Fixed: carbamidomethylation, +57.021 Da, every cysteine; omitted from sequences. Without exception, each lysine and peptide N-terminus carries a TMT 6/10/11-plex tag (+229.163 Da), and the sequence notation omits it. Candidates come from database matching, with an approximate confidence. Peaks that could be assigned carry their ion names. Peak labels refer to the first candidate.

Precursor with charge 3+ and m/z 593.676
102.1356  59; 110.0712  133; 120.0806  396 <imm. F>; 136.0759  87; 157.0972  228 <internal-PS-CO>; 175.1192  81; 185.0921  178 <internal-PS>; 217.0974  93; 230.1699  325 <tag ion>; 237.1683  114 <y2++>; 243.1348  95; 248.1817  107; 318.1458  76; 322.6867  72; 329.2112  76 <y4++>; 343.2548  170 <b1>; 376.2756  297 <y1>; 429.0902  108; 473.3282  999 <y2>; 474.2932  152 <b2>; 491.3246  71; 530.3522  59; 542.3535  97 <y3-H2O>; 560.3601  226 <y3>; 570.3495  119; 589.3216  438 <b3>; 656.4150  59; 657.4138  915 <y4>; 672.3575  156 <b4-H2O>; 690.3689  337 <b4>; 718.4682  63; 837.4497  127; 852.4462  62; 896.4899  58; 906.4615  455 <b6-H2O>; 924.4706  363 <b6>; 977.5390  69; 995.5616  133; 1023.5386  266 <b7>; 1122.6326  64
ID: IMN[+0.9840]TFSVVPSPK
Confidence: firm
Modified residues: deamidation on N3
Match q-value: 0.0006
Neutral mass: 1778.006 Da
Stretches of unproven order: F5-S6

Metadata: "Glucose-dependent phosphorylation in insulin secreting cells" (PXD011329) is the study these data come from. Biological source: Rattus norvegicus. Sample details: strain: INS-1E; material: cell lysate; medium: Krebs-Ringer bicarbonate HEPES buffer; multiplexed conditions: high glucose 16.7 mM and low glucose 2.5 mM at 5, 30 and 60 min. The proteins had been digested by trypsin. Instrument of acquisition: LTQ Orbitrap Elite.